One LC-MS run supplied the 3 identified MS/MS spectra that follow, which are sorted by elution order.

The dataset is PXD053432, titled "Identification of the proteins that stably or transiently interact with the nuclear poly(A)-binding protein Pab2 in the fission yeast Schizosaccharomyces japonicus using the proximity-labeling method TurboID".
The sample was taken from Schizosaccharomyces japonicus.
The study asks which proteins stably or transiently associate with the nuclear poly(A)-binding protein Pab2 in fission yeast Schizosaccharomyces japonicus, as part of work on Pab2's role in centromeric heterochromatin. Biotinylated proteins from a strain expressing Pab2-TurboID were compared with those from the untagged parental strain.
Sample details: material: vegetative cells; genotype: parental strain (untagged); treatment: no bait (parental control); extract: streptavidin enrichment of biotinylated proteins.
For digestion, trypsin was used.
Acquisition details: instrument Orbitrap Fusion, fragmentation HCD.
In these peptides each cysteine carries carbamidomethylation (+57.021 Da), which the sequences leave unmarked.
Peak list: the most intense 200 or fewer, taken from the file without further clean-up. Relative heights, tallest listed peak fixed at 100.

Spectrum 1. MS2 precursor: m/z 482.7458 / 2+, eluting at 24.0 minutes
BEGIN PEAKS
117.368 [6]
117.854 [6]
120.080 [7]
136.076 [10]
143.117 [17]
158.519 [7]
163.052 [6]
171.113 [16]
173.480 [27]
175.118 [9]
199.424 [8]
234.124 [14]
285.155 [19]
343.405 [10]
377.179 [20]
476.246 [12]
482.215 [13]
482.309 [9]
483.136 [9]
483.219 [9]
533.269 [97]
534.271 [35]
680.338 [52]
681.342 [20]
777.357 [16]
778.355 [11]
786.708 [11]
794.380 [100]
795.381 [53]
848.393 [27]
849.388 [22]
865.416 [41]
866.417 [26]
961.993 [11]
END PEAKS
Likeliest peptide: VANFGVSDR (0.99)
Calculated monoisotopic mass: 963.4774 Da | Share of listed intensity explained: 76% | Protein match: ATP-dependent 6-phosphofructokinase (pfk1, B6JW37) | Location: 37-45 | Measured neutral mass: 963.477 Da
Assignments:
- 120.080: F immonium
- 143.117: a2
- 171.113: b2
- 175.118: y1
- 285.155: b3
- 377.179: y3
- 476.246: y4
- 533.269: y5
- 534.271: y5 iso1
- 680.338: y6
- 681.342: y6 iso1
- 777.357: y7-NH3
- 778.355: y7-NH3 iso1
- 794.380: y7
- 795.381: y7 iso1
- 848.393: y8-NH3
- 865.416: y8
- 866.417: y8 iso1

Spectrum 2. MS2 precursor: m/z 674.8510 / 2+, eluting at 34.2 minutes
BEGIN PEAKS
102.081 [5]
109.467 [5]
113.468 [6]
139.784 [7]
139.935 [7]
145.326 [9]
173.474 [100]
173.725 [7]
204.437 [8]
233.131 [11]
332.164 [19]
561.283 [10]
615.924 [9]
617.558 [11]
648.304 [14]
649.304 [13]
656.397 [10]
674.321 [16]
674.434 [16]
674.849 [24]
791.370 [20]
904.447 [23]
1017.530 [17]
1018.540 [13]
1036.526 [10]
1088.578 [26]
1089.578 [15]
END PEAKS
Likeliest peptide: M(+15.99)IAILTEHYGGK (0.90)
Calculated monoisotopic mass: 1347.6857 Da | Share of listed intensity explained: 41% | Protein match: Threonine--tRNA ligase, cytoplasmic (trs1, B6K047) | Location: 575-586 | Measured neutral mass: 1347.687 Da
Assignments:
- 233.131: a2
- 332.164: b3
- 561.283: y5
- 674.849: precursor(2+)
- 791.370: y7
- 904.447: y8
- 1017.530: y9
- 1018.540: y9 iso1
- 1088.578: y10
- 1089.578: y10 iso1

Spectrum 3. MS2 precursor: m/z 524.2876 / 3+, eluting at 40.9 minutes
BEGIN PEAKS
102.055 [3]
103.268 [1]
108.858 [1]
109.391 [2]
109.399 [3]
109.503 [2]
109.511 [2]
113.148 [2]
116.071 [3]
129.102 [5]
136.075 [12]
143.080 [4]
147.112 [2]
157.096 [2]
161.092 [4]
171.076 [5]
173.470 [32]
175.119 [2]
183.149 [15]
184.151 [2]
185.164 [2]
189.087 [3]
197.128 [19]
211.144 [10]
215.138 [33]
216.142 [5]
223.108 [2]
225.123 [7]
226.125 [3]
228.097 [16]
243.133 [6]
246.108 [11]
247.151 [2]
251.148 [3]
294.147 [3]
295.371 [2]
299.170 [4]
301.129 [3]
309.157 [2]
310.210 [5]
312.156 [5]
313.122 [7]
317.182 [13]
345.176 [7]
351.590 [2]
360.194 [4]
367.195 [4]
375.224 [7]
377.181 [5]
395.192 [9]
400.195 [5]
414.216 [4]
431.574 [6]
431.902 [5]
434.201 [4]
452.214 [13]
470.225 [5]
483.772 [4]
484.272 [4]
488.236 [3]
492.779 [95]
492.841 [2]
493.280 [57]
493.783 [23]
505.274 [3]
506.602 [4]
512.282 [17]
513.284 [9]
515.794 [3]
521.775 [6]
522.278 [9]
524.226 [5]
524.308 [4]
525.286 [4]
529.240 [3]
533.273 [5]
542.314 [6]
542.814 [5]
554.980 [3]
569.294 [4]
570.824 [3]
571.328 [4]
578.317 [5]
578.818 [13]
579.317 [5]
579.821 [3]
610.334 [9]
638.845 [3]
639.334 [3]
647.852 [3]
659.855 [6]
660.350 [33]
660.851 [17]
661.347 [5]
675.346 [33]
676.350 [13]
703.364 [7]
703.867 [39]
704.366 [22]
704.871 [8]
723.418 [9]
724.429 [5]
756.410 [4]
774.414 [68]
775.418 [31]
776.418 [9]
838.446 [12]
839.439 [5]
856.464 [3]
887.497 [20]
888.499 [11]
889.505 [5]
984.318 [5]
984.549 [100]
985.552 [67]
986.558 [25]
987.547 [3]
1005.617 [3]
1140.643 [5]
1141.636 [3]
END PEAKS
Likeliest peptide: ELSTGVPIVYHLDK (0.99)
Calculated monoisotopic mass: 1569.8403 Da | Share of listed intensity explained: 73% | Protein match: Phosphoglycerate mutase (gpm1, B6JZG9) | Location: 189-202 | Measured neutral mass: 1569.841 Da
Assignments:
- 102.055: a1
- 129.102: y1-H2O
- 136.075: Y immonium
- 147.112: y1
- 157.096: internal GV
- 161.092: internal ST-CO
- 171.076: internal ST-H2O
- 183.149: internal PI-CO
- 184.151: internal PI-CO iso1
- 189.087: internal ST
- 197.128: internal VP
- 211.144: internal PI
- 215.138: a2
- 216.142: a2 iso1
- 225.123: b2-H2O
- 226.125: b2-H2O iso1
- 228.097: internal STG-H2O
- 243.133: b2
- 246.108: internal STG
- 251.148: internal HL
- 301.129: internal YH
- 310.210: internal VPI
- 312.156: b3-H2O
- 345.176: internal STGV
- 375.224: y3
- 400.195: internal VYH
- 414.216: internal YHL
- 470.225: b5-H2O
- 483.772: y8-H2O(2+)
- 484.272: y8-H2O(2+) iso1
- 488.236: b5
- 492.779: y8(2+)
- 493.280: y8(2+) iso1
- 493.783: y8(2+) iso2
- 512.282: y4
- 513.284: internal IVYH
- 529.240: internal YHLD
- 542.314: y9(2+)
- 542.814: y9(2+) iso1
- 569.294: b6-H2O
- 570.824: y10(2+)
- 571.328: y10(2+) iso1
- 610.334: internal PIVYH
- 675.346: y5
- 676.350: y5 iso1
- 703.867: b13-H2O(2+)
- 704.366: b13-H2O(2+) iso1
- 704.871: b13-H2O(2+) iso2
- 723.418: internal PIVYHL
- 756.410: y6-H2O
- 774.414: y6
- 775.418: y6 iso1
- 776.418: y6 iso2
- 887.497: y7
- 888.499: y7 iso1
- 889.505: y7 iso2
- 984.549: y8
- 985.552: y8 iso1
- 986.558: y8 iso2
- 1140.643: y10